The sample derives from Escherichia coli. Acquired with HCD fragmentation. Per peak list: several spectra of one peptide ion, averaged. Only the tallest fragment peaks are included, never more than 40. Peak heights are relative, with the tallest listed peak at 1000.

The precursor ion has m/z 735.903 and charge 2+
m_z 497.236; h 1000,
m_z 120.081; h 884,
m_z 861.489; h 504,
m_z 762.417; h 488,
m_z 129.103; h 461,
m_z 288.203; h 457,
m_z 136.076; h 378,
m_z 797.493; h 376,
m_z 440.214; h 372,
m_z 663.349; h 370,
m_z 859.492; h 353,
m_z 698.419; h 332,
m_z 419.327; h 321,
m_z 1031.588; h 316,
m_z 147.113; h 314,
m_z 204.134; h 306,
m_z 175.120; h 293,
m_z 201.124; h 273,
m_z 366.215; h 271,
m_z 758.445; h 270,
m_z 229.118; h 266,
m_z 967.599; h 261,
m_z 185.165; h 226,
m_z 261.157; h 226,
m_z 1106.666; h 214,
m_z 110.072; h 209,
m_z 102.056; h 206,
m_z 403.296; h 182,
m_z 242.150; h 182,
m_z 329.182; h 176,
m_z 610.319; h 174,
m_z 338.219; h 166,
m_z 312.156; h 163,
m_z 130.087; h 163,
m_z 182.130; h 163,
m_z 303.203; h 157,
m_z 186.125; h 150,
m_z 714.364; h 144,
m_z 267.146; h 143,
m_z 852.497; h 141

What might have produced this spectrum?
Q[Gln->pyro-Glu]SLQGLVVLM[Oxidation]DIR
Match probability: 99%
Next best: -

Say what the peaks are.
175.120 (y1) | 288.203 (y2) | 663.349 (y5) | 762.417 (y6) | 861.489 (y7) | 1031.588 (y9) | 312.156 (b3) | 440.214 (b4) | 497.236 (b5) | 610.319 (b6) | 698.419 (y6-CH4SO) | 797.493 (y7-CH4SO) | 967.599 (y9-CH4SO) | 329.182 (int. SLQ)